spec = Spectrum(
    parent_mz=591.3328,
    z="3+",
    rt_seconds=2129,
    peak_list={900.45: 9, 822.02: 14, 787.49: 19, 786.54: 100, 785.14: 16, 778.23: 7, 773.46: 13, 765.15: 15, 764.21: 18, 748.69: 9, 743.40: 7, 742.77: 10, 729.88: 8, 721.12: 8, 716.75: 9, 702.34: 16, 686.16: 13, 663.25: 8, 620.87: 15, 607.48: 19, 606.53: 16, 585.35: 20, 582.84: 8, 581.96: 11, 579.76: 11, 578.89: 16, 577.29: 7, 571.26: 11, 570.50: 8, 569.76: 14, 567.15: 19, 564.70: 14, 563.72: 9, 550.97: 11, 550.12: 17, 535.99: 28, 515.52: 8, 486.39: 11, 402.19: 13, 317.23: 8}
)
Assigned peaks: y3 +IGK (317.23), y7 (702.34), y8 +A (773.46), y14^2+ (729.88), y15^2+ +L (786.54), b8 (900.45), b10^2+ +VA (535.99), b11^2+ +A (571.26), b15^2+ (785.14), y14-18^2+ (721.12), p-18^3+ (585.35)
Best match: SILDEVDKVAANTVIGK
Posterior probability: 99%
Modifications: none; Theoretical neutral mass: 1770.9727 Da; Intensity explained: 40%; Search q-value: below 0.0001; Organism: Eubacterium limosum; Measured neutral mass: 1770.977 Da; Order not shown by the fragments: S1-I2, D4-K8, N12-V14, G16-K17

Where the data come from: Source species: Eubacterium limosum. Cells lysed (RIPA, urea/thiourea), TCA precipitated, reduced, alkylated, trypsin digested; online 2D LC (high-pH C18 in 8 fractions, then low-pH C18) on Orbitrap Fusion, data-dependent MS/MS. Experimental condition: strain: ATCC 8486; genome: CP019962.1; material: cells; treatment: gamma-butyrobetaine as growth substrate; dose: 50 mM; medium: defined anaerobic low salt medium. Proteins were digested with trypsin. Analysis was carried out on Orbitrap Fusion. Fragments were measured at unit resolution, so match them within 0.5 m/z.